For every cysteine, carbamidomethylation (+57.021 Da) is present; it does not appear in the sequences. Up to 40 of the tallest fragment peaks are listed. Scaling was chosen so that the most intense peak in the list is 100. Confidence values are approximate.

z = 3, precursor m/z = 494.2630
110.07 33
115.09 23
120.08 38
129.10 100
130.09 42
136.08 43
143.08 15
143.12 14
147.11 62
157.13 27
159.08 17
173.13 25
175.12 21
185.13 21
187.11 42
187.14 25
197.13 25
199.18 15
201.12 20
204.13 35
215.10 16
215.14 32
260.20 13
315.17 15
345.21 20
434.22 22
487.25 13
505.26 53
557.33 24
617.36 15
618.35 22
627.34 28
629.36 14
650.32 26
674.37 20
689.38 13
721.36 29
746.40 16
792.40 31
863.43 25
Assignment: AAEAHGLAAAIATEGK
Chance of being right: 0.99
PTMs: none
Calculated monoisotopic mass: 1479.7682 Da
Precursor error: -0.7 ppm
Backbone bonds with an ion: 9 of 15
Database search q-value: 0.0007
Measured neutral mass: 1479.767 Da
Order not shown by the fragments: E3-L7, T13-E14
Assignments:
110.07 33 immonium H
115.09 23 a2
120.08 38 ?
129.10 100 y1-H2O
130.09 42 y1-NH3
136.08 43 ?
143.08 15 b2
143.12 14 ?
147.11 62 y1
157.13 27 int LA-CO
159.08 17 ?
173.13 25 ?
175.12 21 ?
185.13 21 int LA
187.11 42 y2-NH3
187.14 25 ?
197.13 25 ?
199.18 15 ?
201.12 20 ?
204.13 35 y2
215.10 16 ?
215.14 32 ?
260.20 13 ?
315.17 15 y3-H2O
345.21 20 ?
434.22 22 y4
487.25 13 y5-H2O
505.26 53 y5
557.33 24 ?
617.36 15 ?
618.35 22 y6
627.34 28 ?
629.36 14 ?
650.32 26 b7
674.37 20 ?
689.38 13 y7
721.36 29 b8
746.40 16 ?
792.40 31 b9
863.43 25 b10

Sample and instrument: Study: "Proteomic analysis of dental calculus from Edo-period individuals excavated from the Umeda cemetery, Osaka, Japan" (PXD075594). Recorded for this sample: organism: Homo sapiens; material: dental calculus (archaeological). Proteolysis: trypsin. How were the spectra acquired? On Q Exactive Plus, using HCD.